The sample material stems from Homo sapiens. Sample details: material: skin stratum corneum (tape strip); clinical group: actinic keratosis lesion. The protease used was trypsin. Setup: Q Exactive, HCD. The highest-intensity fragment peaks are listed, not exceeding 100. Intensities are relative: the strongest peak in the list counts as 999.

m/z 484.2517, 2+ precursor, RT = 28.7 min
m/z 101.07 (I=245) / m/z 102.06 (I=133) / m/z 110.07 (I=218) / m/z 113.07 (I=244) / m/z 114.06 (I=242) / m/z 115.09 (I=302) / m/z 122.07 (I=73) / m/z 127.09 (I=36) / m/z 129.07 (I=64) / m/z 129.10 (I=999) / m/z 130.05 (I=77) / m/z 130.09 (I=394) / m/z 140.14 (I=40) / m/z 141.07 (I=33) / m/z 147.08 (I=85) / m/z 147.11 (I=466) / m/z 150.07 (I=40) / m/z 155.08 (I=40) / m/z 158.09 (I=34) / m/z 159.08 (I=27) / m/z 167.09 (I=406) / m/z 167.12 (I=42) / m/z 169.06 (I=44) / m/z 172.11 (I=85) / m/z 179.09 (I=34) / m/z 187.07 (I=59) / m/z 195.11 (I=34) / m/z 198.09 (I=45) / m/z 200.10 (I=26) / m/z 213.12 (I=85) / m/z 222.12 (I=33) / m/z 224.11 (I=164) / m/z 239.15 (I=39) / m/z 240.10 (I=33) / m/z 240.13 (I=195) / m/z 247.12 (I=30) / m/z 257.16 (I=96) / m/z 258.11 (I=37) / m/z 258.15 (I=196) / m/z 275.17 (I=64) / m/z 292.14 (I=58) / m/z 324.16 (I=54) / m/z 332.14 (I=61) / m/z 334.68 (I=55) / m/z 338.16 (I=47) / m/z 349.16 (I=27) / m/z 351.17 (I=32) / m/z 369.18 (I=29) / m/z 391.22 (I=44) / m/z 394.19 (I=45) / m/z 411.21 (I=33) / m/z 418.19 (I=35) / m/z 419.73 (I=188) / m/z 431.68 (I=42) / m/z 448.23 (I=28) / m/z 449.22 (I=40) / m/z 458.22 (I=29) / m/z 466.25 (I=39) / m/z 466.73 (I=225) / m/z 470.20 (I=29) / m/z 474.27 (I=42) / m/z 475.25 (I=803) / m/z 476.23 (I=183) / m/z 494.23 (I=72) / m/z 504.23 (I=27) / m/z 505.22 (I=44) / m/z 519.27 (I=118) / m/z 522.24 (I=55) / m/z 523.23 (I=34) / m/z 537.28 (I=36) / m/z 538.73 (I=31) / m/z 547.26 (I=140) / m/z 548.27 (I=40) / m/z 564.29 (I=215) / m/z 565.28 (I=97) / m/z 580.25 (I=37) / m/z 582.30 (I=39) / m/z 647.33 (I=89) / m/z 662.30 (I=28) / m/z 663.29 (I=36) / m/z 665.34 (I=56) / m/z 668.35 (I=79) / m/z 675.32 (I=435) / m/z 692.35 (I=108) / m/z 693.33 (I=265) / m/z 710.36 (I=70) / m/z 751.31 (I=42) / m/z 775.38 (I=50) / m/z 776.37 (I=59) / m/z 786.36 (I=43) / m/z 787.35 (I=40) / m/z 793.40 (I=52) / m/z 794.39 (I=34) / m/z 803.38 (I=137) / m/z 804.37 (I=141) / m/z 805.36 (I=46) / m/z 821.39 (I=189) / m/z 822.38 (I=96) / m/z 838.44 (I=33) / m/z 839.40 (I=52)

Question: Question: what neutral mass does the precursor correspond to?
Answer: With 1.00728 as the proton mass, (m/z − 1.00728) × 2 = 966.489 Da.

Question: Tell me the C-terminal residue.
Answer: K = lysine.

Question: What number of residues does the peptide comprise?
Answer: The peptide is 8 residues long.

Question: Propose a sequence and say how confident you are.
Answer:
#1 EGIH[Carbamidomethyl]AQQK | 90%

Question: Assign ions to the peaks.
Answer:
- 147.11: y1
- 275.17: y2
- 474.27: y4
- 668.35: y5
- 334.68: y5²⁺
- 391.22: y6²⁺
- 419.73: y7²⁺
- 187.07: b2
- 494.23: b4
- 693.33: b6
- 821.39: b7
- 129.10: y1-H2O
- 130.09: y1-NH3
- 257.16: y2-H2O
- 258.15: y2-NH3
- 411.21: y7-NH3²⁺
- 169.06: b2-H2O
- 476.23: b4-H2O
- 547.26: b5-H2O
- 675.32: b6-H2O
- 338.16: b6-H2O²⁺
- 803.38: b7-H2O
- 804.37: b7-NH3
- 102.06: a1
- 159.08: a2
- 665.34: a6
- 793.40: a7
- 475.25: precursor-H2O²⁺
- 172.11: int(AQ-CO)
- 200.10: int(AQ)
- 522.24: int(H[Carbamidomethyl]AQQ)
- 101.07: imm Q
- 110.07: imm H